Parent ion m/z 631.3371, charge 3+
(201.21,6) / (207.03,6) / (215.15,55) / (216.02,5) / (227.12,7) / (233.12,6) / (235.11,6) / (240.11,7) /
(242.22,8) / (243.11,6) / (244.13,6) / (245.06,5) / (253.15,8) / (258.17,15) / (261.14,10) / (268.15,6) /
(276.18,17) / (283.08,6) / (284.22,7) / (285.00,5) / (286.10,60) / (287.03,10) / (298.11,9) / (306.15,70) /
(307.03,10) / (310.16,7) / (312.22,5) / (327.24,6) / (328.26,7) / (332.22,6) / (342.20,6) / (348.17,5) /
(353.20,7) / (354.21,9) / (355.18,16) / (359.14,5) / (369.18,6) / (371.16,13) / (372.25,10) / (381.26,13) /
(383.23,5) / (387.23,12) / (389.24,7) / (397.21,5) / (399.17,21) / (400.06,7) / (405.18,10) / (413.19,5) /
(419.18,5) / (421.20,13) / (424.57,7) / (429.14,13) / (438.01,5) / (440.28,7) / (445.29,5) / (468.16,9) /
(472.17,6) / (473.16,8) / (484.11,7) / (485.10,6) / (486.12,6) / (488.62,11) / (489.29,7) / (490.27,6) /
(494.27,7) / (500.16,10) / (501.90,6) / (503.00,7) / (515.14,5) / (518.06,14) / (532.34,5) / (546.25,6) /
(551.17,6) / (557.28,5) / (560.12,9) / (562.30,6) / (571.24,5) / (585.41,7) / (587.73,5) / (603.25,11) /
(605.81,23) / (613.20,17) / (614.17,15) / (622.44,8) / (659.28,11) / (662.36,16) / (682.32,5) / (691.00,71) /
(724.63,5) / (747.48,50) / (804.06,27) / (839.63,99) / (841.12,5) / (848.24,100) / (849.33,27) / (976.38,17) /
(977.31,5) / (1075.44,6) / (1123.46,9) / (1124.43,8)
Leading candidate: TIALLGLSFKPNTDDMR (confidence 99%)
Modifications: none
Chemical formula: C83H138N22O26S
Monoisotopic mass: 1890.9873 Da
Precursor mass error: +1.1 ppm
Cleavages seen: 11 of 16
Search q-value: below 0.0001
Source protein: UDP-glucose 6-dehydrogenase YwqF (ywqF, P96718)
Protein positions: 311-327
Organism: Bacillus subtilis
Residues the ladder does not order: T1-I2, P11-D14, M16-R17
What each peak is: b2 (215.15), a3 (258.17), b3 (286.10), y2 (306.15), a4 (371.16), b4-H2O (381.26), b4 (399.17), b4 isotope (400.06), y3 (421.20), y8^2+ (488.62), b5-H2O (494.27), y4-H2O (518.06), y15^3+ (560.12), y10^2+ (605.81), y11^2+ (662.36), y12^2+ (691.00), y13^2+ (747.48), y14^2+ (804.06), y15^2+ (839.63), y7 (848.24), y7 isotope (849.33), y8 (976.38), y8 isotope (977.31), y9 (1123.46), y9 isotope (1124.43)

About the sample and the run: In terms of species, the sample is from Bacillus subtilis subsp. subtilis NCIB 3610 = ATCC 6051 = DSM 10. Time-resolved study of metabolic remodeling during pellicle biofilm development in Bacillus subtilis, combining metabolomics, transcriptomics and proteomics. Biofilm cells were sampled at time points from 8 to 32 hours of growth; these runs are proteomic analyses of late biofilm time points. Conditions of this sample: strain: NCIB 3610; material: pellicle biofilm cells; time: 32 h. Peptides were produced with trypsin as the protease. Fragmentation used: HCD. Low-resolution MS/MS; allow 0.5 m/z on fragment masses.